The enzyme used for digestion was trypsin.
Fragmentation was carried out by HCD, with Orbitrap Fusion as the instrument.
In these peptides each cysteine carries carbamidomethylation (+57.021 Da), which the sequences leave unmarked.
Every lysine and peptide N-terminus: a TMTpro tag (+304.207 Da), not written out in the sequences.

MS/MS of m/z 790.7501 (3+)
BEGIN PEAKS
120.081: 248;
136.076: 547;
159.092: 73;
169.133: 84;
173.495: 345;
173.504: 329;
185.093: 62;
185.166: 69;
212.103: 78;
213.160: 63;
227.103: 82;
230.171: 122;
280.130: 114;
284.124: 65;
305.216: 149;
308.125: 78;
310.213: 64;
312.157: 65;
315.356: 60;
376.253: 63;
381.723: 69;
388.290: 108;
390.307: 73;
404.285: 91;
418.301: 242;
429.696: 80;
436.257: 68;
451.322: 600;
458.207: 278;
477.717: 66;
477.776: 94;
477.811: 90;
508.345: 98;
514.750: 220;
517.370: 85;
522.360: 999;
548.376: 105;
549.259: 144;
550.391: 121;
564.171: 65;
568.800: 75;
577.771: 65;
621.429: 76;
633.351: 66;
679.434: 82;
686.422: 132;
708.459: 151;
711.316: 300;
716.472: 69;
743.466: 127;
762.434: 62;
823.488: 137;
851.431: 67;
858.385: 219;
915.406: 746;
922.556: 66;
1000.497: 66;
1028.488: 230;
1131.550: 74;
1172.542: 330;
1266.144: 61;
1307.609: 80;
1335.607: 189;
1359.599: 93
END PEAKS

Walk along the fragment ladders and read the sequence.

Since the precursor at m/z 790.7501 has charge 3+, its neutral mass is 2369.228 Da.

Here is the y series, read from the C-terminus and starting from water plus a proton (19.018):
y1 451.322: +432.304 = K(+304.21)
y2 522.360: +71.038 = A
y3 621.429: +99.069 = V
y4 708.459: +87.030 = S
y5 823.488: +115.029 = D
y6 922.556: +99.068 = V
Beyond the last y ion, up to the whole peptide (MH+): 1447.68 = a gap of unknown composition

b ladder from the N-terminus, baseline proton = 1.007:
b1 436.257: +435.250 = M with the terminal +304.21
b3 711.316: +275.059 = a gap that may be C(+57.02) + D (this step gives no order)
b4 858.385: +147.069 = F
b5 915.406: +57.021 = G
b6 1028.488: +113.082 = L/I
b8 1172.542: +144.054 = a gap that may be G + S (this step gives no order)
b9 1335.607: +163.065 = Y

b 1335.607 plus y 922.556 differs from the neutral mass plus two protons by 113.08 = L/I

Combined: M{275.059}FGL{144.054}YLVDSVAK. These steps give only the mass of each gap. Any L could be I.

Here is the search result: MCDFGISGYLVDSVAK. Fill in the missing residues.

C[Carbamidomethyl]D accounts for the 275.059 gap (calc. 275.058).
SG accounts for the 144.054 gap (calc. 144.053).
Peptide mass: 2369.226 Da (calculated).

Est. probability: 0.99
Peak identities: y2 = 522.360, b5 = 915.406, y1 = 451.322, immonium Y = 136.076, b8 = 1172.542, b3 = 711.316, immonium F = 120.081, b6 = 1028.488, b4 = 858.385, b9 = 1335.607, y4 = 708.459, intact tag = 305.216, y5 = 823.488, a9 = 1307.609, int(SGY) = 308.125, y3 = 621.429, int(LV-CO) = 185.166, b1 = 436.257, y6 = 922.556, a6 = 1000.497, int(LV) = 213.160